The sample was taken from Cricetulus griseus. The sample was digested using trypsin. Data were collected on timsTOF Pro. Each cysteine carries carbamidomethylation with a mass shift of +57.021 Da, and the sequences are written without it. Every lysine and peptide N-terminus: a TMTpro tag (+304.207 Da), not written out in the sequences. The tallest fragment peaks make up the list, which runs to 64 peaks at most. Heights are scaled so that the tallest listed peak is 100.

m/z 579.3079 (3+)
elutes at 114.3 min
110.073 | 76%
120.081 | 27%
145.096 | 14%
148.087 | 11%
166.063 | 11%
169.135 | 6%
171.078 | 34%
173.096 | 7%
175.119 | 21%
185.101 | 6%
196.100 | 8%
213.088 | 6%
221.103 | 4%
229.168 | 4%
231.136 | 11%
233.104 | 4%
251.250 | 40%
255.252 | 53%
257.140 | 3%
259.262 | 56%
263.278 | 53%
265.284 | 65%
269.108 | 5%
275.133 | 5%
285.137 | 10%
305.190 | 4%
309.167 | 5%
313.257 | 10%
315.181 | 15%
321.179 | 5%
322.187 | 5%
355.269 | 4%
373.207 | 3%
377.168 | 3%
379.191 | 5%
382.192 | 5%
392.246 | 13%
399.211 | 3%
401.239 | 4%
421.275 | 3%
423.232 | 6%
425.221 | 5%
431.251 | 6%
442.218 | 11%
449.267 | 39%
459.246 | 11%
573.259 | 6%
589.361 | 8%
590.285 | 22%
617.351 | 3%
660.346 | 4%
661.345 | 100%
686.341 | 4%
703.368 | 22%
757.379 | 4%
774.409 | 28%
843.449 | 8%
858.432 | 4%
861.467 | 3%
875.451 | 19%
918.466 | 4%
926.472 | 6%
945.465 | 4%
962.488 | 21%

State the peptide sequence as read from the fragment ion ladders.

The precursor's neutral mass is 1734.902 Da, given m/z 579.3079 and charge 3+.

y ions read from the C-terminal end; the starting point is water plus a proton (19.018):
y1 175.119: +156.101 = R
y2 322.187: +147.068 = F
y3 459.246: +137.059 = H
y4 590.285: +131.039 = M
y5 703.368: +113.083 = L/I
y6 774.409: +71.041 = A
y7 875.451: +101.042 = T
y8 962.488: +87.037 = S
Gap from the last y ion to MH+: 773.42 = residues left unassigned

The b ions, taken from the N-terminus, build up from a proton (1.007):
b1 392.246: +391.239 = S with the terminal +304.21
b2 449.267: +57.021 = G
b4 661.345: +212.078 = a gap consistent with D + P
b6 861.467: +200.122 = a gap consistent with L/I + S, or T + V

Across the two ladders, b 661.345 to the complement of y 962.488: 113.08 = L/I

What the steps support is SG[212.078]LSTALMHFR; they leave the rest open. Any L could be I.

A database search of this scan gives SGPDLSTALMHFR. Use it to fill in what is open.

PD weighs 212.080, for the gap of 212.078.
The whole peptide comes to 1734.905 Da, against 1734.902 measured.

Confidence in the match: 99%
Annotated peaks:
* 110.073 = immonium H
* 120.081 = immonium F
* 175.119 = y1
* 213.088 = int. PD
* 269.108 = int. MH
* 322.187 = y2
* 373.207 = int. LSTA
* 379.191 = y6-NH3++
* 382.192 = int. LMH
* 392.246 = b1
* 421.275 = a2
* 431.251 = b2-H2O
* 442.218 = y3-NH3
* 449.267 = b2
* 459.246 = y3
* 573.259 = y4-NH3
* 590.285 = y4
* 661.345 = b4
* 686.341 = y5-NH3
* 703.368 = y5
* 757.379 = y6-NH3
* 774.409 = y6
* 843.449 = b6-H2O
* 858.432 = y7-NH3
* 861.467 = b6
* 875.451 = y7
* 945.465 = y8-NH3
* 962.488 = y8